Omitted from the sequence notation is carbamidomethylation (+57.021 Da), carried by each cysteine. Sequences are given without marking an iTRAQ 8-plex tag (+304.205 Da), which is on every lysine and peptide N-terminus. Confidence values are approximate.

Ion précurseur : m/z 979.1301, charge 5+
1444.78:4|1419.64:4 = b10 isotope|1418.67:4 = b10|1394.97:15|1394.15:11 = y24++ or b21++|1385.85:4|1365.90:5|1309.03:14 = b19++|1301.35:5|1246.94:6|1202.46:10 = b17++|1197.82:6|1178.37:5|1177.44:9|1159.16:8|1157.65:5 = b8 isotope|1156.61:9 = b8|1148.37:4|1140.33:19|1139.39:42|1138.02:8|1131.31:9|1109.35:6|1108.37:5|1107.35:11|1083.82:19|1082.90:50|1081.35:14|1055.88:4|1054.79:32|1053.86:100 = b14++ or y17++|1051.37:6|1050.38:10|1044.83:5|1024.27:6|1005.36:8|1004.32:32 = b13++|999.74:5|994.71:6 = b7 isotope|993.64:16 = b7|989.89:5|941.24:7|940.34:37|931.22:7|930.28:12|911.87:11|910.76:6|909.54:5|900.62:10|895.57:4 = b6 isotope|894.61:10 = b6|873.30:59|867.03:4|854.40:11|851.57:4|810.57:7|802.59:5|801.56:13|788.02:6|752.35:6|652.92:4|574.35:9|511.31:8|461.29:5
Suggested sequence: ASNTSEVYFDGVKVPAENVLGEVGDGFKVAVNILNNGR (confidence 0.90)
PTMs: only the fixed ones; Formula: C196[13C]21H348N57[15N]3O67; Intensity explained: 28%; Cleavages seen: 7 of 37; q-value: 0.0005; From protein: Very long-chain specific acyl-CoA dehydrogenase, mitochondrial (Acadvl, P45953); Neutral mass: 4890.614 Da; Order taken from the database: A1-E6, F9-D10, G11-K13, V14-E17, N18-V19, L20-R38

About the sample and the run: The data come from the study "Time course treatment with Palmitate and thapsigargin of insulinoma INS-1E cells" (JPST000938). Taxon: Rattus rattus. Sample details: material: INS-1E insulinoma cells; strain: INS-1E. Enzymatic digestion was performed using trypsin. MS2 spectra: CID, acquired on LTQ Orbitrap Velos. Fragment tolerance: 0.5 m/z.